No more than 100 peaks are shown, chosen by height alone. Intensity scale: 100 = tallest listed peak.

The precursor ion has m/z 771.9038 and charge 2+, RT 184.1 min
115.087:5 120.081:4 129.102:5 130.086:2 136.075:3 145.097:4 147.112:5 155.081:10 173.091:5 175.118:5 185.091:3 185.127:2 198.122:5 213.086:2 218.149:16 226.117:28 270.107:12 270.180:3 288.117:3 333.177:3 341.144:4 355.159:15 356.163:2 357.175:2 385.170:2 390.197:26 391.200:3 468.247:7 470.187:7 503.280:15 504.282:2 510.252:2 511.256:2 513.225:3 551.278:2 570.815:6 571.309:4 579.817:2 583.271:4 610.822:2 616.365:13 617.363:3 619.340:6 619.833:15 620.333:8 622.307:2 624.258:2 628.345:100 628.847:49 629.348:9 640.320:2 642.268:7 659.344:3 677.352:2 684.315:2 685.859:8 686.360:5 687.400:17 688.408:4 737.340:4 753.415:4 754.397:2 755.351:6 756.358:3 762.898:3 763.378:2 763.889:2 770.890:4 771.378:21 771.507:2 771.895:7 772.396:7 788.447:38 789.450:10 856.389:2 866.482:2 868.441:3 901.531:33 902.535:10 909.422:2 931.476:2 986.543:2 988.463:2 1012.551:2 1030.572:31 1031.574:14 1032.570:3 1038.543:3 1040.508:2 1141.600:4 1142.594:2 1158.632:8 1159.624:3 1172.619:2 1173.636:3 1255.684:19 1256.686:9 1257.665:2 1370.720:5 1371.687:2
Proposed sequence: ATDPQELTALIGDAK (firm)
Mods: none
Formula: C66H111N17O25
Calculated mass: 1541.7937 Da
Share of listed intensity explained: 85%
Backbone bonds with an ion: 13 of 14
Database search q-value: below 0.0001
Neutral mass: 1541.793 Da
Order not fixed by the main ion series: A1-T2
Explained peaks: 129.102: y1-H2O, 130.086: y1-NH3, 145.097: a2, 147.112: y1, 155.081: b2-H2O, 173.091: b2, 185.091: int DP-CO, 185.127: int AL, 198.122: int PQ-CO, 213.086: int DP, 218.149: y2, 226.117: int PQ, 270.107: b3-H2O, 288.117: b3, 333.177: y3, 341.144: int DPQ, 355.159: int PQE, 356.163: int PQE isotope, 357.175: a4, 385.170: b4, 390.197: y4, 391.200: y4 isotope, 470.187: int DPQE, 503.280: y5, 504.282: y5 isotope, 513.225: b5, 570.815: y11-H2O++, 571.309: y11-NH3++, 579.817: y11++, 616.365: y6, 617.363: y6 isotope, 619.340: y12-H2O++, 619.833: y12-NH3++, 620.333: y12-NH3++ isotope, 624.258: b6-H2O, 628.345: y12++, 628.847: y12++ isotope, 629.348: y12++ 2nd isotope, 642.268: b6, 677.352: y13-NH3++, 685.859: y13++, 686.360: y13++ isotope, 687.400: y7, 688.408: y7 isotope, 737.340: b7-H2O, 755.351: b7, 756.358: b7 isotope, 762.898: precursor-H2O++, 771.895: precursor++, 772.396: precursor++ isotope, 788.447: y8, 789.450: y8 isotope, 901.531: y9, 902.535: y9 isotope, 909.422: b9-H2O, 1030.572: y10, 1031.574: y10 isotope, 1032.570: y10 2nd isotope, 1141.600: y11-NH3, 1142.594: y11-NH3 isotope, 1158.632: y11, 1255.684: y12, 1256.686: y12 isotope, 1370.720: y13

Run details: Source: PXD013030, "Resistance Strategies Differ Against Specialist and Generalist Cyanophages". The study examines how naturally resistant marine Synechococcus cyanobacteria resist infection by specialist and generalist cyanophages, and whether resistance acts outside the cell (blocking entry) or inside it (arrest during infection). Proteomics was run on cyanobacterial cultures infected with cyanophages, plus an uninfected culture. Sample conditions: organism: Synechococcus; treatment: cyanophage infection. Proteolysis: trypsin. Run on Q Exactive, fragmented with HCD.